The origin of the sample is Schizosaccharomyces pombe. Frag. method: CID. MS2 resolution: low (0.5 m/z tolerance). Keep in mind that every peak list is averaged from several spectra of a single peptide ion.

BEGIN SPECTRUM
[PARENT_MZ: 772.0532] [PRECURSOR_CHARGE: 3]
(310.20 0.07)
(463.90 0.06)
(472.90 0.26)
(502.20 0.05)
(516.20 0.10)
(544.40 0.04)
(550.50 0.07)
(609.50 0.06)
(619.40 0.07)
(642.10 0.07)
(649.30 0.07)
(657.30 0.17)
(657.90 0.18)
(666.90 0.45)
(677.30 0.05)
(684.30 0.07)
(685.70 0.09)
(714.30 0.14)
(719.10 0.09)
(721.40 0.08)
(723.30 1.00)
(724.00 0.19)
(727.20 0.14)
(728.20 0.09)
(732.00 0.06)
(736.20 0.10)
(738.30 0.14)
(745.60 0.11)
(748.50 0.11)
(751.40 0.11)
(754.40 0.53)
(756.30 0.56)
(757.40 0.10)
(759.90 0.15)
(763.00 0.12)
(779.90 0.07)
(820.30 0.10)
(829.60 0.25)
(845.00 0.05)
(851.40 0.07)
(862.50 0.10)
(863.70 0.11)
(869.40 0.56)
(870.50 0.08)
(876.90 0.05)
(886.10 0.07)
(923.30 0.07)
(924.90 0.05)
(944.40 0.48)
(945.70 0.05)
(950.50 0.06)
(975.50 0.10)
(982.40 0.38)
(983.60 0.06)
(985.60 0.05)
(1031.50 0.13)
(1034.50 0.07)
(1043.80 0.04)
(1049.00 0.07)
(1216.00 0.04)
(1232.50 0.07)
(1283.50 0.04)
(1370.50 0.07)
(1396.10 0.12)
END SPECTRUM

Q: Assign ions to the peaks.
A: y9 = 944.40 | y9^2+ = 472.90 | y10 +S = 1031.50 | y12^2+ +DA = 609.50 | y13^2+ +D = 666.90 | y14^2+ +I = 723.30 | y15^2+ +I = 779.90 | y16^2+ +V = 829.60 | y17^2+ +I = 886.10 | y18^2+ +E = 950.50 | b5 = 657.30 | b6 +V = 756.30 | b7 +I = 869.40 | b8 +I = 982.40 | b11 +DDA = 1283.50 | b12 +S = 1370.50 | b12^2+ = 685.70 | b15^2+ +PDG = 820.30 | b19^2+ = 1049.00 | y13-H2O^2+ = 657.90 | y17-H2O^2+ = 876.90 | y19-H2O^2+ = 1034.50 | b6-H2O = 738.30 | b7-H2O = 851.40 | y10^2+ or a4 = 516.20 | y7-H2O or y14-H2O^2+ = 714.30 | b6 M+1 = 757.40 | b7 M+1 = 870.50 | b8 M+1 = 983.60

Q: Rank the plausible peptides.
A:
1. LDWEIVIIDDASPDGTQEVAK: confident, 99%

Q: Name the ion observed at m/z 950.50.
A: m/z 950.50 is y18^2+: the last 18 residues (EIVIIDDASPDGTQEVAK), charge 2+.

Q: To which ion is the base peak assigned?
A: The peak at m/z 723.30 belongs to y14^2+, i.e. the last 14 residues (IDDASPDGTQEVAK), charge 2+.